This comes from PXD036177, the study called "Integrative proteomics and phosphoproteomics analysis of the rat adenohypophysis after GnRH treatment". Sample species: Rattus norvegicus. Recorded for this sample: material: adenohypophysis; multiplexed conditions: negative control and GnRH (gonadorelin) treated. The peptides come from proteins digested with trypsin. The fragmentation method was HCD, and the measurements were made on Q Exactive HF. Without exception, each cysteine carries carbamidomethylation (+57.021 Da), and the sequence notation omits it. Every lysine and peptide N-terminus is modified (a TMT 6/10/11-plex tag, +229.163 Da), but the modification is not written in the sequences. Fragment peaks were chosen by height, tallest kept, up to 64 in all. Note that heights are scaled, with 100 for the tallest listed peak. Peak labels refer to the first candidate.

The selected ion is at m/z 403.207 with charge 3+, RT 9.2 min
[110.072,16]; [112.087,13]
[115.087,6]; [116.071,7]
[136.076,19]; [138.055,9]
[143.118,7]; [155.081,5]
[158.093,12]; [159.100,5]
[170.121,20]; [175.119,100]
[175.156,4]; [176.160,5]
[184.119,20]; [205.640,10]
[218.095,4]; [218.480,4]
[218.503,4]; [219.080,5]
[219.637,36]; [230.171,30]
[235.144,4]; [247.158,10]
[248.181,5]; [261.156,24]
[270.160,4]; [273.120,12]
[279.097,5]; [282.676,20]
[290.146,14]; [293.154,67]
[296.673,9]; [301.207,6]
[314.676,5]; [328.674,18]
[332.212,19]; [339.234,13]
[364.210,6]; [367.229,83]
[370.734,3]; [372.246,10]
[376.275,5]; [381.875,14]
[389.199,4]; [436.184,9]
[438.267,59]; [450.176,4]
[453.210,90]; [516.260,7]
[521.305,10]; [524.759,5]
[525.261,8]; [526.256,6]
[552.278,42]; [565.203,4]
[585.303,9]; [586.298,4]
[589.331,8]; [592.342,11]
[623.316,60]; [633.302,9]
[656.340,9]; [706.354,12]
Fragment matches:
175.119 y(1) +R
290.146 y(2) +D
453.210 y(3) +Y
552.278 y(4) +V
623.316 y(5) +A
367.229 b(1) +H
184.119 b(1)^2+
438.267 b(2) +A
219.637 b(2)^2+
585.303 b(3) +M(ox)
293.154 b(3)^2+
656.340 b(4) +A
328.674 b(4)^2+
158.093 y(1)-NH3
273.120 y(2)-NH3
436.184 y(3)-NH3
706.354 y(6)-CH4SO
521.305 b(3)-CH4SO
592.342 b(4)-CH4SO
339.234 a(1)
381.875 prec-CH4SO^3+
219.080 int(AM(ox))
279.097 int(YD)
110.072 H immonium
112.087 R-NH3 immonium
136.076 Y immonium
230.171 cleaved tag
Candidate: HAM(ox)AVYDR (0.99)
Chemical formula: C49[13C]4H83N14[15N]O15S
Cleavages seen: 7 of 7
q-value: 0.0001
Species: Rattus norvegicus
Observed mass: 1206.599 Da
Residues whose order the peaks leave open: none